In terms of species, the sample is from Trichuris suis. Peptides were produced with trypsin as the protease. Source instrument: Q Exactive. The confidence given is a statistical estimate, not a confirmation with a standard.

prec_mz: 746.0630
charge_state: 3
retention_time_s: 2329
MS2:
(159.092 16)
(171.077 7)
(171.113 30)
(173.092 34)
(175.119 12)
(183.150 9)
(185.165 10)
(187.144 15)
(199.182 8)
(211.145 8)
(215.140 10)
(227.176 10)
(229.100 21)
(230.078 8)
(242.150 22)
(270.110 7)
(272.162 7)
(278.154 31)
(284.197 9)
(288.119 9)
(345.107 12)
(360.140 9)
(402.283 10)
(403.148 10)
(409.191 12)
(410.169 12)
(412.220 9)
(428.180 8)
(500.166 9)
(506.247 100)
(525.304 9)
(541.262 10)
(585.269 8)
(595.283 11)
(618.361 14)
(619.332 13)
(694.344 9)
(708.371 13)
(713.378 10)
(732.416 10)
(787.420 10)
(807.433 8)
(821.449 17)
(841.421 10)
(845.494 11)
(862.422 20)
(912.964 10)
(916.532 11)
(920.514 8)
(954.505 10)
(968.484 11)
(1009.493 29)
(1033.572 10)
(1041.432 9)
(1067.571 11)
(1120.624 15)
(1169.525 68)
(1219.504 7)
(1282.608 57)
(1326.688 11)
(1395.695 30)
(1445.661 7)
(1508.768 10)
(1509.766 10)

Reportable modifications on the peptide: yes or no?
Yes, specifically carbamidomethylation on C12.

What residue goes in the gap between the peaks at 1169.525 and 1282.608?
With a residue mass of 113.084, leucine or isoleucine (L/I) matches the gap of 113.083.

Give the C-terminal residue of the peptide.
Residue: lysine (K).

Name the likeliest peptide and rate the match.
1) GILQGTSALLLC(cam)FDESEVRK | 0.99

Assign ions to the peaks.
171.113,b2
272.162,internal SAL
284.197,b3
402.283,y3
585.269,y9(2+)
618.361,y5
862.422,y7
912.964,y16(2+)
968.484,y17-NH3(2+)
1009.493,y8
1169.525,y9
1282.608,y10
1395.695,y11
1508.768,y12
1509.766,y12 M+1

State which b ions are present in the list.
b2 and b3.

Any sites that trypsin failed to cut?
Yes, 1; the enzyme did not cut after R19.

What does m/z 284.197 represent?
Assignment for m/z 284.197: b3, i.e. the first 3 residues (GIL), charge 1+.

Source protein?
Vinculin (M514_08978, A0A085NKM3), residues 271 to 290 (not unique: other genes encoding it, 1).